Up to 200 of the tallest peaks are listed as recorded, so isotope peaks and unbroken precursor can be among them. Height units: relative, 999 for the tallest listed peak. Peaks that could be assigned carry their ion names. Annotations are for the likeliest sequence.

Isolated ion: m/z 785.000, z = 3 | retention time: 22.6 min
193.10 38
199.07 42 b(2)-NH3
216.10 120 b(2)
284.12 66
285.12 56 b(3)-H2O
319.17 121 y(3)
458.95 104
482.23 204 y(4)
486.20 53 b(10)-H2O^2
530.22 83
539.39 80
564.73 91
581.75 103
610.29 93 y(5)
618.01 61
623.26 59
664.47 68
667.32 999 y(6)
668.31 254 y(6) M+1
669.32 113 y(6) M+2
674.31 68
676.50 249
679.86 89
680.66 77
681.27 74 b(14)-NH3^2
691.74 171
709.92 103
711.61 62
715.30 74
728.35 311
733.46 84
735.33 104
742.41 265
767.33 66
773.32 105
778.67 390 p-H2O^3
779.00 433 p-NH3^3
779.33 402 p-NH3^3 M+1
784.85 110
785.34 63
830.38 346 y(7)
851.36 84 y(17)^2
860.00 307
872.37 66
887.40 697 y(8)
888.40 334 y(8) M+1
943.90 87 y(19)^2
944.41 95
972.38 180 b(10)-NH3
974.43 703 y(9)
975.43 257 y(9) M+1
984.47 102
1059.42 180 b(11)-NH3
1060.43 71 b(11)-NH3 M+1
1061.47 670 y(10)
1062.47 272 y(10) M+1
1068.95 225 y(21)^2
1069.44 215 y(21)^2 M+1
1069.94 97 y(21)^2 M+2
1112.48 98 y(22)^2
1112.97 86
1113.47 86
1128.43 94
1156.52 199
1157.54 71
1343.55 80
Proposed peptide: QSSYGQHGSGSSQSSGYGQYGSR isolated at M+1, 0.85
Mods: none
Organism: Homo sapiens
Observed mass: 2351.978 Da (M+1 peak)
Residues whose order the peaks leave open: S3-Y4, G5-Q6, H7-Q13, G21-R23

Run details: Sample species: Homo sapiens. Experimental condition: material: exosomes (extracellular vesicles) from AML blasts; clinical group: acute myeloid leukemia; method: LC-MS/MS, Q Exactive. The proteins underwent trypsin digestion. Note that fragmentation was by HCD.